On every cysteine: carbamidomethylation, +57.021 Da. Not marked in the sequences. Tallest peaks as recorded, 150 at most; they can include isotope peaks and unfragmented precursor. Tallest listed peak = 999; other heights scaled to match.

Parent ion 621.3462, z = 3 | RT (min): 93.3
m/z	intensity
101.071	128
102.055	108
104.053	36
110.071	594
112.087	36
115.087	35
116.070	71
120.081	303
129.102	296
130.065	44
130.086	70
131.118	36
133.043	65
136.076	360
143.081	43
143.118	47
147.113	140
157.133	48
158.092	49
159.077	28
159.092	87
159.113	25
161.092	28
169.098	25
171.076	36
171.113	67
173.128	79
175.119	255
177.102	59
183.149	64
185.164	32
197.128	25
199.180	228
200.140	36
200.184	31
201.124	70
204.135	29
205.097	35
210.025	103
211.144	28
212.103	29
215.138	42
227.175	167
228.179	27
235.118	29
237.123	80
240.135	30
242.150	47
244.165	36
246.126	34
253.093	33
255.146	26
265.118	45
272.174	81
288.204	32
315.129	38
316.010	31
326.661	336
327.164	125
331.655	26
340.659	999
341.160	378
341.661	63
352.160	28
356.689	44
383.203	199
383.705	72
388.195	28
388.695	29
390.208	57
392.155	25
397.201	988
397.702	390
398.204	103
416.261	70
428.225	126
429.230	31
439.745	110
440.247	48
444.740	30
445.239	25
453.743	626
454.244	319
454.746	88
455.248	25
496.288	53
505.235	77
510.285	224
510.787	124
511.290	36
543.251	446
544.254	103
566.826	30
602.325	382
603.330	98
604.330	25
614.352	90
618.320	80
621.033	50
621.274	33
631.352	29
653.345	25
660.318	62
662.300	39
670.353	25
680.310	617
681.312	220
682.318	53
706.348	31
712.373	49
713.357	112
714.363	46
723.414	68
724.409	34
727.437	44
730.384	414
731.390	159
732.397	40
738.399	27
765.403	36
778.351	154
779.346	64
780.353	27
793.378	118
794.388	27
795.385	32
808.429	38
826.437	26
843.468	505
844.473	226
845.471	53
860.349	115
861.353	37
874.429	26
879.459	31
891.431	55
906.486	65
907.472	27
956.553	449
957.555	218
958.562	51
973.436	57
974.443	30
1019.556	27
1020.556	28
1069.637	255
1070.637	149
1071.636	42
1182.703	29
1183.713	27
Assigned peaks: 175.119 = y1 | 288.204 = y2 | 416.261 = y3 | 602.325 = y5 | 730.384 = y6 | 843.468 = y7 | 956.553 = y8 | 1069.637 = y9 | 428.225 = b4 | 543.251 = b5 | 680.310 = b6 | 340.659 = b6^2+ | 397.201 = b7^2+ | 906.486 = b8 | 453.743 = b8^2+ | 1019.556 = b9 | 510.285 = b9^2+ | 566.826 = b10^2+ | 158.092 = y1-NH3 | 712.373 = y6-H2O | 713.357 = y6-NH3 | 356.689 = y6-H2O^2+ | 826.437 = y7-NH3 | 120.081 = b2-NH3^2+ | 662.300 = b6-H2O | 331.655 = b6-H2O^2+ | 388.195 = b7-H2O^2+ | 444.740 = b8-H2O^2+ | 199.180 = internal LL-CO | 227.175 = internal LL | 242.150 = internal LQ | 253.093 = internal DH | 315.129 = internal QGE | 101.071 = Imm-Q | 102.055 = Imm-E | 110.071 = Imm-H | 112.087 = Imm-R-NH3 | 200.184 = internal LL-CO isotope | 228.179 = internal LL isotope | 341.160 = b6^2+ isotope | 341.661 = b6^2+ 2nd isotope | 397.702 = b7^2+ isotope | 398.204 = b7^2+ 2nd isotope | 429.230 = b4 isotope | 445.239 = b8-H2O^2+ isotope | 454.244 = b8^2+ isotope | 454.746 = b8^2+ 2nd isotope | 455.248 = b8^2+ 3rd isotope | 510.787 = b9^2+ isotope | 511.290 = b9^2+ 2nd isotope | 544.254 = b5 isotope | 603.330 = y5 isotope | 604.330 = y5 2nd isotope | 681.312 = b6 isotope | 682.318 = b6 2nd isotope | 714.363 = y6-NH3 isotope | 731.390 = y6 isotope | 732.397 = y6 2nd isotope | 844.473 = y7 isotope | 845.471 = y7 2nd isotope | 957.555 = y8 isotope | 958.562 = y8 2nd isotope | 1020.556 = b9 isotope | 1070.637 = y9 isotope | 1071.636 = y9 2nd isotope
Likeliest peptide: RVGDDHLLLLQGEQLR (99%)
Theoretical neutral mass: 1861.0170 Da
Precursor error: -0.1 ppm
Explained intensity: 69%
Bonds covered: 11 of 15
Taxon: Homo sapiens
Precursor neutral mass: 1861.017 Da

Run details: In terms of species, the sample is from Homo sapiens. MS/MS fragmentation: HCD.